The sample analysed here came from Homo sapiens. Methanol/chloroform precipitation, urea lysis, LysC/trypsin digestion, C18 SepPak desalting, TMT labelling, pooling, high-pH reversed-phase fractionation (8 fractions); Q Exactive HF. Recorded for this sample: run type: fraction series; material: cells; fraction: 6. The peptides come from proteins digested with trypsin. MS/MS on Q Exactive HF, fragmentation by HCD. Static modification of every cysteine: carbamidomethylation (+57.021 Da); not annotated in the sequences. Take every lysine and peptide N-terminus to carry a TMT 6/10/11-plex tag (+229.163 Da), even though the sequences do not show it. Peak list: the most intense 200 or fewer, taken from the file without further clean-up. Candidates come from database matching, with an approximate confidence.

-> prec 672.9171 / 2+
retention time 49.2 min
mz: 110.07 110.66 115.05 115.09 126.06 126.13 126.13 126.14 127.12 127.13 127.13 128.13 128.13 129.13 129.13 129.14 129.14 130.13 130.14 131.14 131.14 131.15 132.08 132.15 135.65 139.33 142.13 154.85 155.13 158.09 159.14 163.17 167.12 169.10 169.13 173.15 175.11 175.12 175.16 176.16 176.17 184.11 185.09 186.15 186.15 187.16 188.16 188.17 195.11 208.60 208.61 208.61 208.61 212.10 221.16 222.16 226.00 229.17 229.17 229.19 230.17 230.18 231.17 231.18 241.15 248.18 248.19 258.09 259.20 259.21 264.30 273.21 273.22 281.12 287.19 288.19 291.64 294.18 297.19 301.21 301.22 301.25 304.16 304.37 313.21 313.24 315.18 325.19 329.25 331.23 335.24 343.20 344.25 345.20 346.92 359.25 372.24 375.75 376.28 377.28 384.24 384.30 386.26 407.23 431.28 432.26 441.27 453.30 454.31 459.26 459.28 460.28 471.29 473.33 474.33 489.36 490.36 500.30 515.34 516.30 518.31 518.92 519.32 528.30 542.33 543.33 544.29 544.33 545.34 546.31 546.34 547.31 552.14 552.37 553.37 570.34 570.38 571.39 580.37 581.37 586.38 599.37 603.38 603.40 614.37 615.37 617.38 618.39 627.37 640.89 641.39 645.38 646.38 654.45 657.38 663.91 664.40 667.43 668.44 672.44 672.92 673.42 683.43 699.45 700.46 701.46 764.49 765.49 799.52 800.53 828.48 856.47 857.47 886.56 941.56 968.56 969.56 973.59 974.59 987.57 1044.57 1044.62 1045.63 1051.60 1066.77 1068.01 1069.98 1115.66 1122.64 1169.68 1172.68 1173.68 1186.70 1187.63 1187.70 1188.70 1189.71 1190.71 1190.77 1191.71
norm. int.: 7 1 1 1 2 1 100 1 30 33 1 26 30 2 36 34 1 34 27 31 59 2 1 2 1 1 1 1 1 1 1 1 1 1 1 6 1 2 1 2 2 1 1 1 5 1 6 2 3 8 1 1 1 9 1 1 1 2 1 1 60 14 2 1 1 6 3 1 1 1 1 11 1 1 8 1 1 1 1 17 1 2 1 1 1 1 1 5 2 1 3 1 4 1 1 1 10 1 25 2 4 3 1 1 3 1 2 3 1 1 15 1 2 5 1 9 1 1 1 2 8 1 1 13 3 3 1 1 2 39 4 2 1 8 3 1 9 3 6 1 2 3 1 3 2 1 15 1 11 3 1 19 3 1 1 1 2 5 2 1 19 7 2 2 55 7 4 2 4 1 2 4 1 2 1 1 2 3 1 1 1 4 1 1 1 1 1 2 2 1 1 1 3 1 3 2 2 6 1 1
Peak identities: y1 376.28 | y2 489.36 | y3 603.40 | y4 700.46 | y5 799.52 | y6 886.56 | y7 973.59 | y8 1044.62 | b1 301.21 | b2 372.24 | b3 459.28 | b4 546.31 | b5 645.38 | b7 856.47 | b8 969.56 | y1-17 359.25 | y3-17 586.38 | y4-17 683.43 | b3-18 441.27 | b4-18 528.30 | b5-18 627.37 | a1 273.21 | a2 344.25 | a3 431.28 | a4 518.31 | a5 617.38 | a7 828.48 | a8 941.56 | p-18^2 663.91 | p-17^2 664.40 | p^2 672.92 | internal-PN-28 184.11 | internal-PN 212.10 | internal-PNL 325.19 | whole tag 230.17 | reporter 126.13 | reporter 126.13 | reporter 126.14 | reporter 127.12 | reporter 127.13 | reporter 127.13 | reporter 128.13 | reporter 128.13 | reporter 129.13 | reporter 129.13 | reporter 129.14 | reporter 129.14 | reporter 130.13 | reporter 130.14 | reporter 131.14 | reporter 131.14 | reporter 131.15 | reporter+i 132.15 | whole tag+i 231.17 | y1+i 377.28 | b3+i 460.28 | y2+i 490.36 | a4+i 519.32 | b4+i 547.31 | a5+i 618.39 | b5+i 646.38 | p^2+i 673.42 | y4+i 701.46 | y5+i 800.53 | b7+i 857.47 | y7+i 974.59 | y8+i 1045.63
Top hit: AASSVPNLK, very high
Backbone bonds with an ion: 8 of 8 | Source protein: Microtubule-associated protein 1S (MAP1S, Q66K74) | Measured neutral mass: 1343.820 Da | Residues whose order the peaks leave open: none
Another precursor seems to contribute: GPPVPPPPK/2 at m/z 672.43, with b2 384.24 | y2 473.33 | y3 570.38 | b4 580.37 | y4 667.43 | y5 764.49